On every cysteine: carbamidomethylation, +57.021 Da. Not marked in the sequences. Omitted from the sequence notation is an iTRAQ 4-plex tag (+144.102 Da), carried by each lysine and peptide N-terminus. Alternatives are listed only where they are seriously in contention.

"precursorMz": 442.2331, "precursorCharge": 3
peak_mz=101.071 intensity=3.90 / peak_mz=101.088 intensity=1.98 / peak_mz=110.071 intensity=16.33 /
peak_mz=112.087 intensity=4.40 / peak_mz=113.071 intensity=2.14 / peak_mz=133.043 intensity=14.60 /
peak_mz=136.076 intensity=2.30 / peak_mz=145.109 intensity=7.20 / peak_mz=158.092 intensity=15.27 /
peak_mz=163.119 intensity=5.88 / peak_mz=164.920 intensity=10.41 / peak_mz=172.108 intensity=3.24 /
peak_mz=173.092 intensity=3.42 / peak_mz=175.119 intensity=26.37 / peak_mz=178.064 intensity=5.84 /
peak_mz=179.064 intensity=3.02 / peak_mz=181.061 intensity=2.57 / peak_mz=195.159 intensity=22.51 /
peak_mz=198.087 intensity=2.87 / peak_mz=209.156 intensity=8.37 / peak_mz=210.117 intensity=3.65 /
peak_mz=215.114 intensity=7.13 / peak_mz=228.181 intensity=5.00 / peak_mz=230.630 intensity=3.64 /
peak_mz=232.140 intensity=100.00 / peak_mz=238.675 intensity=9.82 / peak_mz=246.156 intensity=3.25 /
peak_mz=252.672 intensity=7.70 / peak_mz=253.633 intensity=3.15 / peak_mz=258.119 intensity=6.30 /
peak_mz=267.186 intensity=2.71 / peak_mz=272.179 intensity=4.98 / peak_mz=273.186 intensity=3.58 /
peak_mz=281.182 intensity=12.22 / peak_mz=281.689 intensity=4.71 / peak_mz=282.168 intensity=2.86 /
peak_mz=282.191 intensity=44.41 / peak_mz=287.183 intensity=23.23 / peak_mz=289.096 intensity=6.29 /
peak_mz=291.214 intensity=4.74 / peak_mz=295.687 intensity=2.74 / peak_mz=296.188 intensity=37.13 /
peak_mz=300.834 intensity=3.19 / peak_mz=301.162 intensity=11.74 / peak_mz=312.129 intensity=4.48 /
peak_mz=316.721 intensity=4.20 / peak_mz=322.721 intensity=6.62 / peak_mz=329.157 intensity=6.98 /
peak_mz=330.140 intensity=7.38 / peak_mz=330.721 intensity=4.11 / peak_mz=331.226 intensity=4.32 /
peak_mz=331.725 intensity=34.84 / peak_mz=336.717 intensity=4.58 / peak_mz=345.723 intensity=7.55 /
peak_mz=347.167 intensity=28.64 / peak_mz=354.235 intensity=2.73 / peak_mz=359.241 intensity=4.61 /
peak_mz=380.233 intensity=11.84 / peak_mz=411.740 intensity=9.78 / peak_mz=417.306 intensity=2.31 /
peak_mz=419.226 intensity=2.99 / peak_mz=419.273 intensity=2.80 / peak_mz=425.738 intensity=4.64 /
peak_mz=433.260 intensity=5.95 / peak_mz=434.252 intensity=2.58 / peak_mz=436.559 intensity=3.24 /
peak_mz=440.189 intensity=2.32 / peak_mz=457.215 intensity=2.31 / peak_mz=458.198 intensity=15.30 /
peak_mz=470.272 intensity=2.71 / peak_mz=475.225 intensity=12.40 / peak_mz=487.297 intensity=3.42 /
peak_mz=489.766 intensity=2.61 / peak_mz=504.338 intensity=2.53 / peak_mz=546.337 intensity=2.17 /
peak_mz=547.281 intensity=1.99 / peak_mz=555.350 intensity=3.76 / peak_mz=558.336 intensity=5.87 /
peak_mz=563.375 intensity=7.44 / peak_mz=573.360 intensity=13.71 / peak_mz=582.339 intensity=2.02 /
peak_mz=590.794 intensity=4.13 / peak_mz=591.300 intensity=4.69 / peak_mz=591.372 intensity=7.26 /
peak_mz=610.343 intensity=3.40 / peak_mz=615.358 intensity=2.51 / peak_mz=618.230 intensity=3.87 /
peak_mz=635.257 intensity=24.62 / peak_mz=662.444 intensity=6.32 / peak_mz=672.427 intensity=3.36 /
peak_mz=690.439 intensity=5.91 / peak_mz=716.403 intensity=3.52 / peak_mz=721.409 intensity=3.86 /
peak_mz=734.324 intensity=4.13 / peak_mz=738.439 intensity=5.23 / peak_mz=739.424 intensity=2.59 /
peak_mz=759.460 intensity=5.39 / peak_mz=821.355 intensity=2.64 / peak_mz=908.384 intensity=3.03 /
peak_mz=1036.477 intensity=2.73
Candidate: KSSVCQN[Deamidated]GR [confident]
PTMs: deamidation on N7; Calculated mass: 1323.6809 Da; Mass error: -2.6 ppm; Backbone bonds with an ion: 8 of 8; Precursor neutral mass: 1323.677 Da; Residues the ladder does not order: none
Fragment annotation:
101.071 → imm Q
112.087 → imm R-17
133.043 → imm C(cam)
145.109 → intact tag
158.092 → y1-17
175.119 → y1
209.156 → b1^2
215.114 → y2-17
232.140 → y2
252.672 → b2^2
287.183 → b3-18^2
289.096 → internal-CQ
296.188 → b3^2
329.157 → y3-18
330.140 → y3-17
336.717 → b4-18^2
345.723 → b4^2
347.167 → y3
417.306 → b1
425.738 → b5^2
436.559 → p-17^3
457.215 → y4-18
458.198 → y4-17
475.225 → y4
489.766 → b6^2
504.338 → b2
547.281 → b7^2
563.375 → a3
573.360 → b3-18
591.372 → b3
618.230 → y5-17
635.257 → y5
662.444 → a4
672.427 → b4-18
690.439 → b4
734.324 → y6
821.355 → y7
908.384 → y8

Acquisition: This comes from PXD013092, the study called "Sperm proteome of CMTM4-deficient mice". Sample species: Mus musculus. The sample: material: sperm; itraq mix: Cmtm4 knockout and wild type. The protease here was trypsin. Spectra from Q Exactive.